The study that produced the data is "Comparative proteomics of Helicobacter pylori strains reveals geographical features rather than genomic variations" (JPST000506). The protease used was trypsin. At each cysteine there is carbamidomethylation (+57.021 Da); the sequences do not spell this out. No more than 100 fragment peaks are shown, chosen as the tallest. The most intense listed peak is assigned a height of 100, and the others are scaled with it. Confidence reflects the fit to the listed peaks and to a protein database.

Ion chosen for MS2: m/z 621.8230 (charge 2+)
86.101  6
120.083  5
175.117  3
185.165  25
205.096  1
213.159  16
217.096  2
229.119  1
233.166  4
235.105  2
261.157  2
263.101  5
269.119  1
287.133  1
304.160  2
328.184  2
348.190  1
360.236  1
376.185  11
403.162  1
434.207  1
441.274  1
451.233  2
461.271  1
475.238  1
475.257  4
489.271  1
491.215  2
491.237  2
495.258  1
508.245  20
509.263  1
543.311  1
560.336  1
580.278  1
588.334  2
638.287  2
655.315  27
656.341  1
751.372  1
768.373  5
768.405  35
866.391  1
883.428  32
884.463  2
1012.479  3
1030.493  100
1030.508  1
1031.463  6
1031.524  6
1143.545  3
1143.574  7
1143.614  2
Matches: {"VLFDLFGFER": 0.99}
Modifications: none
Calculated monoisotopic mass: 1241.6445 Da
Residues the ladder does not order: none
Ions assigned: y1 +R 175.12; y2 +E 304.16; y3 +F 451.23; y4 +G 508.25; y5 +F 655.32; y6 +L 768.41; y7 +D 883.43; y8 +F 1030.49; y9 +L 1143.57; b2 +VL 213.16; b4 +FD 475.26; b5 +L 588.33; y2-NH3 287.13; y3-NH3 434.21; y4-NH3 491.22; y5-NH3 638.29; y6-NH3 751.37; y6-NH3++ 376.19; y7-NH3 866.39; y8-H2O 1012.48; a2 185.17; FG internal 205.10; FD-CO internal 235.11; LF internal 261.16; FD internal 263.10; LFDL internal 489.27; imm. F 120.08